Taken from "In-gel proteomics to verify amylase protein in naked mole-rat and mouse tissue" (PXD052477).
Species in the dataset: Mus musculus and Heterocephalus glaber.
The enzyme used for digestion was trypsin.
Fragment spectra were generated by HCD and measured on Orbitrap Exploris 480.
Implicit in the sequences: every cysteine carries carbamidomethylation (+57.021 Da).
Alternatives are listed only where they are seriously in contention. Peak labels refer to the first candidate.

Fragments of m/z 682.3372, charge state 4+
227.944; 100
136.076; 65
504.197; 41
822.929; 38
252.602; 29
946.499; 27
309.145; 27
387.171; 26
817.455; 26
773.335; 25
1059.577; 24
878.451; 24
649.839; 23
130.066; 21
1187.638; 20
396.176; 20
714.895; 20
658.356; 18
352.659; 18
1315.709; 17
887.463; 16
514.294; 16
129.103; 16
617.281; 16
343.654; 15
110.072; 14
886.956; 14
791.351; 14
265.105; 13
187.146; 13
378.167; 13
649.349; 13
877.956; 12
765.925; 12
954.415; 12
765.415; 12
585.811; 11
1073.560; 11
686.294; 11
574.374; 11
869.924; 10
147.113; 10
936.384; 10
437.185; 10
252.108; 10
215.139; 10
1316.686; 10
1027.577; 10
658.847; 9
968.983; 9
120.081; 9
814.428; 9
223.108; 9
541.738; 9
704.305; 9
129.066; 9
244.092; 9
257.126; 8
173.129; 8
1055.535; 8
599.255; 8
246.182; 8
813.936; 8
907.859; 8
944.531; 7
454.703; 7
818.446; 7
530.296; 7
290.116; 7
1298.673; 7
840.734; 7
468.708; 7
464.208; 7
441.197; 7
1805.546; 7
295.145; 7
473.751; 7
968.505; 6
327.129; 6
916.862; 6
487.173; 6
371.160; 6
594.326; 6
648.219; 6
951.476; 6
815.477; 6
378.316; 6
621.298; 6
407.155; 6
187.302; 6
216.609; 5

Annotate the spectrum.
- 147.113: y1
- 574.374: y5
- 817.455: y7
- 946.499: y8
- 473.751: y8^2
- 1059.577: y9
- 530.296: y9^2
- 1187.638: y10
- 594.326: y10^2
- 1315.709: y11
- 658.356: y11^2
- 714.895: y12^2
- 765.415: y13^2
- 822.929: y14^2
- 886.956: y15^2
- 968.505: y16^2
- 1055.535: y18^2
- 252.108: b2
- 504.197: b4
- 252.602: b4^2
- 617.281: b5
- 309.145: b5^2
- 704.305: b6
- 352.659: b6^2
- 791.351: b7
- 396.176: b7^2
- 954.415: b8
- 541.738: b9^2
- 599.255: b10^2
- 129.103: y1-18
- 585.811: y10-17^2
- 1298.673: y11-17
- 649.349: y11-18^2
- 649.839: y11-17^2
- 813.936: y14-18^2
- 814.428: y14-17^2
- 877.956: y15-18^2
- 878.451: y15-17^2
- 371.160: b3-18
- 487.173: b4-17
- 244.092: b4-17^2
- 686.294: b6-18
- 343.654: b6-18^2
- 773.335: b7-18
- 387.171: b7-18^2
- 936.384: b8-18
- 468.708: b8-18^2
- 187.146: int TI-28
- 215.139: int TI
- 257.126: int QQ
- 407.155: int YQD
- 110.072: imm(H)
- 136.076: imm(Y)
- 887.463: y15^2 M+1

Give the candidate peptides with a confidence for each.
HNHDLSSYQDTIQQLENELRGTK
Probability: 99%

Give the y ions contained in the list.
y1, y5, y7, y8, y9, y10, y11, y12, y13, y14, y15, y16 and y18.